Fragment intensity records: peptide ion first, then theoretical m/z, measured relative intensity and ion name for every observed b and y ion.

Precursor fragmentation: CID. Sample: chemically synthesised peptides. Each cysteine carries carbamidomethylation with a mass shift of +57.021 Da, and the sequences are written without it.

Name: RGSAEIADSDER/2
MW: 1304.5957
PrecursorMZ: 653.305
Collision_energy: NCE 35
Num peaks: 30
175.119 1 y(1)
214.130 3 b(2)
301.162 4 b(3)
304.162 983 y(2)
307.666 1 b(6)^2+
343.185 1 b(7)^2+
372.199 12 b(4)
400.698 1 b(8)^2+
403.188 1 y(7)^2+
419.188 6 y(3)
444.215 1 b(9)^2+
467.709 2 y(8)^2+
501.242 107 b(5)
503.228 1 y(9)^2+
506.221 483 y(4)
566.249 1 b(11)^2+
575.255 1 y(11)^2+
614.326 52 b(6)
621.247 27 y(5)
685.363 53 b(7)
692.285 22 y(6)
800.390 846 b(8)
805.369 81 y(7)
887.422 24 b(9)
934.411 8 y(8)
1002.449 999 b(10)
1005.448 20 y(9)
1092.480 13 y(10)
1131.491 110 b(11)
1149.502 65 y(11)

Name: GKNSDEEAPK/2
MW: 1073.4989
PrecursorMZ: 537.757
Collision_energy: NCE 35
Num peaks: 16
186.124 76 b(2)
244.166 88 y(2)
315.203 201 y(3)
380.659 40 b(7)^2+
388.177 49 y(7)^2+
416.178 98 b(8)^2+
445.199 130 y(8)^2+
464.704 29 b(9)^2+
502.226 394 b(5)
573.288 277 y(5)
631.268 31 b(6)
688.315 133 y(6)
760.311 51 b(7)
775.347 293 y(7)
831.348 211 b(8)
889.390 999 y(8)

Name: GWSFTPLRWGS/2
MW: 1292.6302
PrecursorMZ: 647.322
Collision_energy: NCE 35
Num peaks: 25
244.108 120 b(2)
331.140 78 b(3)
349.151 62 y(3)
358.198 18 y(6)^2+
408.722 8 y(7)^2+
473.251 22 b(8)^2+
478.208 26 b(4)
482.256 20 y(8)^2+
505.252 102 y(4)
525.772 75 y(9)^2+
566.290 92 b(9)^2+
579.256 287 b(5)
594.801 339 b(10)^2+
618.336 85 y(5)
618.812 85 y(10)^2+
676.309 9 b(6)
715.389 999 y(6)
789.393 45 b(7)
816.436 359 y(7)
945.494 209 b(8)
963.505 137 y(8)
1050.537 238 y(9)
1131.573 38 b(9)
1188.595 4 b(10)
1236.616 1 y(10)

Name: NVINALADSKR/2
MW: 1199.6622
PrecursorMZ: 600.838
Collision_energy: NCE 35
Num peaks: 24
175.119 27 y(1)
214.119 167 b(2)
303.214 17 y(2)
327.203 192 b(3)
345.201 11 y(6)^2+
380.719 31 y(7)^2+
390.246 205 y(3)
437.741 110 y(8)^2+
441.246 39 b(4)
494.283 999 y(9)^2+
505.273 242 y(4)
512.283 174 b(5)
543.817 111 y(10)^2+
576.310 446 y(5)
625.367 49 b(6)
689.394 427 y(6)
696.404 39 b(7)
760.431 321 y(7)
811.431 35 b(8)
874.474 757 y(8)
898.463 9 b(9)
987.558 501 y(9)
1026.558 14 b(10)
1086.627 2 y(10)

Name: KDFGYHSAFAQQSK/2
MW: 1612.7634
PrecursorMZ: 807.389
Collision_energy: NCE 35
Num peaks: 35
234.145 39 y(2)
244.129 33 b(2)
362.203 74 y(3)
390.206 35 y(7)^2+
391.198 52 b(3)
418.190 14 b(7)^2+
448.219 27 b(4)
490.262 51 y(4)
502.251 65 y(9)^2+
527.243 28 b(9)^2+
561.299 258 y(5)
583.783 49 y(10)^2+
611.282 236 b(5)
612.294 156 y(11)^2+
626.791 52 b(11)^2+
685.828 915 y(12)^2+
690.820 115 b(12)^2+
708.367 320 y(6)
734.336 339 b(13)^2+
743.341 999 y(13)^2+
748.341 403 b(6)
779.405 315 y(7)
835.373 97 b(7)
866.437 542 y(8)
906.410 157 b(8)
1003.496 505 y(9)
1053.479 212 b(9)
1124.516 196 b(10)
1166.559 60 y(10)
1223.580 139 y(11)
1252.575 196 b(11)
1370.649 114 y(12)
1380.633 188 b(12)
1467.665 29 b(13)
1485.676 61 y(13)

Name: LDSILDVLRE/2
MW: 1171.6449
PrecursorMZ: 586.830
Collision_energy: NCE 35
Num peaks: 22
229.118 136 b(2)
304.162 354 y(2)
316.150 104 b(3)
316.174 104 y(5)^2+
372.716 5 y(6)^2+
417.246 371 y(3)
429.234 176 b(4)
429.258 176 y(7)^2+
472.774 47 y(8)^2+
513.303 589 b(9)^2+
516.314 210 y(4)
530.288 6 y(9)^2+
542.318 217 b(5)
631.341 735 y(5)
657.345 111 b(6)
744.425 999 y(6)
756.414 175 b(7)
857.509 96 y(7)
869.498 189 b(8)
944.541 340 y(8)
1025.599 222 b(9)
1059.568 32 y(9)

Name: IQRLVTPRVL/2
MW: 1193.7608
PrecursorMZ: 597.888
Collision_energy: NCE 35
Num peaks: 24
231.170 10 y(2)
242.150 30 b(2)
293.190 4 y(5)^2+
356.229 10 b(6)^2+
387.271 8 y(3)
398.251 84 b(3)
399.266 16 y(7)^2+
404.756 4 b(7)^2+
477.316 74 y(8)^2+
482.806 577 b(8)^2+
484.324 143 y(4)
511.335 53 b(4)
532.340 72 b(9)^2+
541.346 999 y(9)^2+
585.372 110 y(5)
610.404 90 b(5)
684.440 162 y(6)
711.451 162 b(6)
797.524 258 y(7)
808.504 6 b(7)
953.625 4 y(8)
964.605 5 b(8)
1063.673 4 b(9)
1081.684 1 y(9)